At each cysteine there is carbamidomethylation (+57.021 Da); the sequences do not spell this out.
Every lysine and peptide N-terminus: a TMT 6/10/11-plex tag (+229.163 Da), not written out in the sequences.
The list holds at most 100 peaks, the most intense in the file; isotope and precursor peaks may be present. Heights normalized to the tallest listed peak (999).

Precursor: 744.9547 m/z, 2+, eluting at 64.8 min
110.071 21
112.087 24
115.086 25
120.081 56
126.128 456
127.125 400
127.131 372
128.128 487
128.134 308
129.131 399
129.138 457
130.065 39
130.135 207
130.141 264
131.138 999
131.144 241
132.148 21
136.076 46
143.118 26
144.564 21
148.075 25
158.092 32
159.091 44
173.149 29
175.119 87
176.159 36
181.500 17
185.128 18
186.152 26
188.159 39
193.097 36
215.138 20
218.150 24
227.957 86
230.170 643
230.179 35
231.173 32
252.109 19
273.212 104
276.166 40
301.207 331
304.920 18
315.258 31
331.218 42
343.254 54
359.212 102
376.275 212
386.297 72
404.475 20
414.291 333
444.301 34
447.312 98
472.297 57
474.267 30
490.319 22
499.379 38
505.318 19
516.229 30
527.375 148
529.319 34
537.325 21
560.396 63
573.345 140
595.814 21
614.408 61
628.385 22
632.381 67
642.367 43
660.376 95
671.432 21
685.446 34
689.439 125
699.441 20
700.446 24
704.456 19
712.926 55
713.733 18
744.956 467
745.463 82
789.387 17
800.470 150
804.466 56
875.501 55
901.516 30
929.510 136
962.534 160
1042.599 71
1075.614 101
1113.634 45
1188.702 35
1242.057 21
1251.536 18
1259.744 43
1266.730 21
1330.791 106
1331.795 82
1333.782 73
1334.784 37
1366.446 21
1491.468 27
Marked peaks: 376.275 y1; 447.312 y2; 560.396 y3; 689.439 y4; 804.466 y5; 875.501 y6; 962.534 y7; 1075.614 y8; 1188.702 y9; 301.207 b1; 414.291 b2; 527.375 b3; 614.408 b4; 685.446 b5; 800.470 b6; 929.510 b7; 1042.599 b8; 1113.634 b9; 671.432 y4-H2O; 273.212 a1; 386.297 a2; 499.379 a3; 901.516 a7; 744.956 parent 2+; 185.128 internal LA; 230.170 tag ion; 126.128 tag reporter; 127.125 tag reporter; 127.131 tag reporter; 128.128 tag reporter; 128.134 tag reporter; 129.131 tag reporter; 129.138 tag reporter; 130.135 tag reporter; 130.141 tag reporter; 131.138 tag reporter; 131.144 tag reporter; 132.148 tag reporter isotope; 231.173 tag ion isotope; 745.463 parent 2+ isotope
Peptide matches:
* AIISADELAK (confidence 99%)
Calculated mass: 1487.8965 Da | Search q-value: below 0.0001 | Species: Drosophila melanogaster

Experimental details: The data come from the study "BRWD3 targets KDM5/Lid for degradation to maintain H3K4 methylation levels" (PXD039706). The sample was prepared from Drosophila melanogaster. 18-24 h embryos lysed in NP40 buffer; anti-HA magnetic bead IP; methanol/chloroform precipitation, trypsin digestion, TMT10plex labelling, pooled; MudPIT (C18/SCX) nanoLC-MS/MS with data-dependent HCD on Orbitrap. The sample: material: embryos; time: 18-24 h after egg laying; extract: anti-HA immunoprecipitation; mixed conditions: BRWD3-HA IP and Oregon-R control IP, 3 replicates each. The proteins were cleaved with trypsin. Tandem mass spectra were obtained on Orbitrap Fusion by means of HCD fragmentation.